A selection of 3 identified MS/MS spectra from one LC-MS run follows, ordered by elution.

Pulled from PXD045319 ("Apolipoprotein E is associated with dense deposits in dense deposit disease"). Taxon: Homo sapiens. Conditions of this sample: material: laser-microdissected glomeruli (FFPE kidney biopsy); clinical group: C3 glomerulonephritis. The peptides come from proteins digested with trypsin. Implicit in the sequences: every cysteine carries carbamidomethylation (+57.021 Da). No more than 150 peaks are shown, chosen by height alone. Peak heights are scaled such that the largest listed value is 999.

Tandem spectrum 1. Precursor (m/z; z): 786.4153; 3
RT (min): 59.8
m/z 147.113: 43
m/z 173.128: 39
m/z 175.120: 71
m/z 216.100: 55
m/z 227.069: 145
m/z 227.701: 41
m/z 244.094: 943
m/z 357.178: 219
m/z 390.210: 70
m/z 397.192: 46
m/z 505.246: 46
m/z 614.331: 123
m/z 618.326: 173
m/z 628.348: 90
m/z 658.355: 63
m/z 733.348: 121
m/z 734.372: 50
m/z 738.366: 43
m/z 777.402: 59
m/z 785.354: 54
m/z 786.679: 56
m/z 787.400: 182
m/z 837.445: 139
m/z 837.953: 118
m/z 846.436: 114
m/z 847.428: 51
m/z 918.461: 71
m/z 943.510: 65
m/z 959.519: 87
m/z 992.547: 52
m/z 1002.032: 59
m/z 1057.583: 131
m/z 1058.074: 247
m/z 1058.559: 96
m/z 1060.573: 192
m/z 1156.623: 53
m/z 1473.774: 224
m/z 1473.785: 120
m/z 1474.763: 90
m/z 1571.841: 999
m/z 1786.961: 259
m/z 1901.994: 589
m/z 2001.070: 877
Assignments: 175.12 y1, 216.10 a2, 227.07 b2-NH3, 244.09 b2, 357.18 b3, 390.21 y3, 505.25 y4, 618.33 y5, 733.35 y6, 837.45 y15(2+), 837.95 y15(2+) iso1, 846.44 y7, 959.52 y8, 1057.58 y19(2+), 1060.57 y9, 1473.77 y13, 1786.96 y16, 1901.99 y17, 2001.07 y18
Interpretation: DQIVDLTVGNNKTLLDIDNTR
Match confidence: confident, 99%
Explained intensity: 62%
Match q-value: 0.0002
Species: Homo sapiens
Neutral mass: 2356.224 Da
Stretches of unproven order: D1-Q2, T7-V8, G9-K12, N19-T20

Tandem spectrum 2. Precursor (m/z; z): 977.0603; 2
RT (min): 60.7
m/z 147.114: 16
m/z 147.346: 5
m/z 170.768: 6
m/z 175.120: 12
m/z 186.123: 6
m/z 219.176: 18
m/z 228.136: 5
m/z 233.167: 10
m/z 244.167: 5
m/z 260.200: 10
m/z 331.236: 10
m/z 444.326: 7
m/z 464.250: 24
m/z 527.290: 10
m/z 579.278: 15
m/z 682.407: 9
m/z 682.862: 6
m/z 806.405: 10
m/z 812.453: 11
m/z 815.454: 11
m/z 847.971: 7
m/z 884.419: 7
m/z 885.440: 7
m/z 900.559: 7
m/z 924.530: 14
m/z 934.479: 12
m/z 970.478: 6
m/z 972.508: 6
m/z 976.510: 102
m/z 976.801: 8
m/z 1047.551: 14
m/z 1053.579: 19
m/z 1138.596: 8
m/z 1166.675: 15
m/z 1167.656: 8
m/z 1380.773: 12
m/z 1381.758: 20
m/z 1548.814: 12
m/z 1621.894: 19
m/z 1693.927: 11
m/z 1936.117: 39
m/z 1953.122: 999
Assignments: 147.11 y1, 260.20 y2, 331.24 y3, 444.33 y4, 527.29 b9(2+), 682.41 b6, 682.86 b12-NH3(2+), 900.56 y8, 924.53 b8, 1053.58 b9, 1166.68 b10, 1381.76 b12, 1693.93 b15, 1953.12 p
Interpretation: RNVQALEIELQSQLALK
Match confidence: probable, 90%
Explained intensity: 74%
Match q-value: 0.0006
Species: Homo sapiens
Neutral mass: 1952.106 Da
Stretches of unproven order: R1-L6, E7-I8, Q11-S12

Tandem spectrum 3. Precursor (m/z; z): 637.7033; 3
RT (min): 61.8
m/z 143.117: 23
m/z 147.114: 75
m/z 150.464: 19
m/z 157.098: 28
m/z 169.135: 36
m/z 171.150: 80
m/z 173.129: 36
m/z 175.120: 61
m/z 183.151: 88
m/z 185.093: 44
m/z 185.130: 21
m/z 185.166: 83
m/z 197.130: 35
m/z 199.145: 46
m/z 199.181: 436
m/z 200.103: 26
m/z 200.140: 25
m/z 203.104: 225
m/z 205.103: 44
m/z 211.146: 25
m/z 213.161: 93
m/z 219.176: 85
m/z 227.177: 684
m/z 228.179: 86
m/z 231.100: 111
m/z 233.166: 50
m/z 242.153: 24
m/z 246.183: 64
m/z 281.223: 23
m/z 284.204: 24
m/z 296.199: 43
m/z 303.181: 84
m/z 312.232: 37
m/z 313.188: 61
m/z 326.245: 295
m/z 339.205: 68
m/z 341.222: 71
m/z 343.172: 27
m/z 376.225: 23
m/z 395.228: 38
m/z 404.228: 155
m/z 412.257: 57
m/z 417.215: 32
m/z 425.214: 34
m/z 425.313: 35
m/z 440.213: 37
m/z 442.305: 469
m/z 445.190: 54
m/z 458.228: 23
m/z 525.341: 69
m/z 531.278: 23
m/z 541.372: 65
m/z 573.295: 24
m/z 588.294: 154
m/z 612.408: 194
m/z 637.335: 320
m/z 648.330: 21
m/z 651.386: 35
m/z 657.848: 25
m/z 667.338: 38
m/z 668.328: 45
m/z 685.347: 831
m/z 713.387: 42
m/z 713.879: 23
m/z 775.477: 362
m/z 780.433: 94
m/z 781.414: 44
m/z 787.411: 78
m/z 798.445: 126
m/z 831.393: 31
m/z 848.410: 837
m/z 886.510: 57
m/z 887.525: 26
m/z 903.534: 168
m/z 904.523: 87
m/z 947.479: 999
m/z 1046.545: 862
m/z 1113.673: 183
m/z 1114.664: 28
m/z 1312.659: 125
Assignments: 147.11 y1, 173.13 y3(2+), 185.17 a2, 213.16 b2, 242.15 internal-ALG, 246.18 y2, 296.20 internal-VPV, 313.19 internal-LQA, 339.21 internal-PIQ, 341.22 b3, 395.23 b4-NH3, 412.26 b4, 442.31 y4, 525.34 b5, 541.37 y5, 612.41 y6, 651.39 b7-H2O, 775.48 y7, 780.43 b8-H2O, 781.41 b8-NH3, 798.45 b8, 886.51 y8-NH3, 903.53 y8, 1113.67 y10
Interpretation: VLQALGSEPIQYAVPVVK
Match confidence: confident, 99%
Explained intensity: 25%
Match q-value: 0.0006
Species: Homo sapiens
Neutral mass: 1910.088 Da
Stretches of unproven order: V1-L2, G6-E8, P9-I10